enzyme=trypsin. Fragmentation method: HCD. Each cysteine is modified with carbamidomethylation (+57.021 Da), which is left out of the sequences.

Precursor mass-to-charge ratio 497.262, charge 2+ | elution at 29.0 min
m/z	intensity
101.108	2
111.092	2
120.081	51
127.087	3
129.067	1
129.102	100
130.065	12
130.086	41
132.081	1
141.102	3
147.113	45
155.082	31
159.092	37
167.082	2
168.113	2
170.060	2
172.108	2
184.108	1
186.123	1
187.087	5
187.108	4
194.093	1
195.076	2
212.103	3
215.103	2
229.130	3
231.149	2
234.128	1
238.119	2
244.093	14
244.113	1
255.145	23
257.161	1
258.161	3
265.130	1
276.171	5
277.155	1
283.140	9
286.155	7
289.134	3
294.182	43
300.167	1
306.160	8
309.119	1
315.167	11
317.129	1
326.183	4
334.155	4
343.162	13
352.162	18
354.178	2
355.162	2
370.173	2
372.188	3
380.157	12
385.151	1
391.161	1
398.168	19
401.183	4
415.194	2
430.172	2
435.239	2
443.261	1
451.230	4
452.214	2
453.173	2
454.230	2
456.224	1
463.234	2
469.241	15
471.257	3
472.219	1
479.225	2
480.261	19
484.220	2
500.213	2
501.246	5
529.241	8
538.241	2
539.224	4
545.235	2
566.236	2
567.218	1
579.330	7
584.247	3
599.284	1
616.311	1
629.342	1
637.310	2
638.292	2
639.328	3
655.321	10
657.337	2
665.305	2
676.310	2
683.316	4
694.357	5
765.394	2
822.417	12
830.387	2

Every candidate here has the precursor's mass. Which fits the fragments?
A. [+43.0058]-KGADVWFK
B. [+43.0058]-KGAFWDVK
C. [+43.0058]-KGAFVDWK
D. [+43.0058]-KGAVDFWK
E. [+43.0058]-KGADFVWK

It is A, [+43.0058]-KGADVWFK. b and y ions with a match: 11 for A, 7 for B, 7 for C, 8 for D and 9 for E.

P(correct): 99%
Explained peaks: 101.108 immonium K, 120.081 immonium F, 129.067 internal GA, 129.102 y1-H2O, 130.086 y1-NH3, 147.113 y1, 159.092 immonium W, 172.108 b1, 187.108 internal DV-CO, 212.103 b2-NH3, 215.103 internal DV, 229.130 b2, 244.093 internal GAD, 258.161 internal VW-CO, 276.171 y2-H2O, 277.155 y2-NH3, 283.140 b3-NH3, 286.155 internal VW, 294.182 y2, 300.167 b3, 306.160 internal WF-CO, 334.155 internal WF, 343.162 internal GADV, 398.168 b4-NH3, 401.183 internal DVW, 415.194 b4, 463.234 y3-NH3, 472.219 internal ADVW, 480.261 y3, 579.330 y4, 683.316 b6-NH3, 694.357 y5, 765.394 y6, 822.417 y7, 830.387 b7-NH3